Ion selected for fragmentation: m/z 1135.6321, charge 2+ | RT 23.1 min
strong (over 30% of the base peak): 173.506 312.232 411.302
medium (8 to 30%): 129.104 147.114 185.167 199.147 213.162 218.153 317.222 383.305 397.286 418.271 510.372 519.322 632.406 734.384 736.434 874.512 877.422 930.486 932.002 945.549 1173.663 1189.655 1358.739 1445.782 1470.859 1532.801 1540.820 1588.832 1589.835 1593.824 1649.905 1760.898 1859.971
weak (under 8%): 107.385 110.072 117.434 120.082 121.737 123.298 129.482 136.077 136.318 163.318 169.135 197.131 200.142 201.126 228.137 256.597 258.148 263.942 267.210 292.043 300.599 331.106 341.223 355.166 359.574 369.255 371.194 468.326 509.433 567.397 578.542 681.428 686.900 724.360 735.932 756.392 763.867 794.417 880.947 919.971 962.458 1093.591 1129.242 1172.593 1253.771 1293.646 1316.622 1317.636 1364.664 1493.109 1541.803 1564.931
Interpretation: VVIVVGNGSSGQDIANQLTTVAK
Confidence in the match: firm
Alternative assignments: none
Mods: none
Theoretical neutral mass: 2269.2278 Da
Source protein: Thiol-specific monooxygenase (FMO1, P38866)
Measured neutral mass: 2269.250 Da
Residues whose order the peaks leave open: G11-Q12, D13-I14, N16-Q17
Fragment matches: y1 at 147.114, y2 at 218.153, y3 at 317.222, y4 at 418.271, y5 at 519.322, y6 at 632.406, y8 at 874.512, y9 at 945.549, y11 at 1173.663, y13 at 1358.739, y14 at 1445.782, y15 at 1532.801, y16 at 1589.835, y18 at 1760.898, y18++ at 880.947, y19 at 1859.971, y19++ at 930.486, b2 at 199.147, b3 at 312.232, b4 at 411.302, b5 at 510.372, b6 at 567.397, y1-H2O at 129.104, y2-H2O at 200.142, y2-NH3 at 201.126, a4 at 383.305, int VI-CO at 185.167, int VI at 213.162, int IVVG at 369.255

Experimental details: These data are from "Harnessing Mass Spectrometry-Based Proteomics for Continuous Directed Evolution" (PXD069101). The sample comes from Saccharomyces cerevisiae. Peptides were generated by digestion with trypsin. Frag. method: HCD.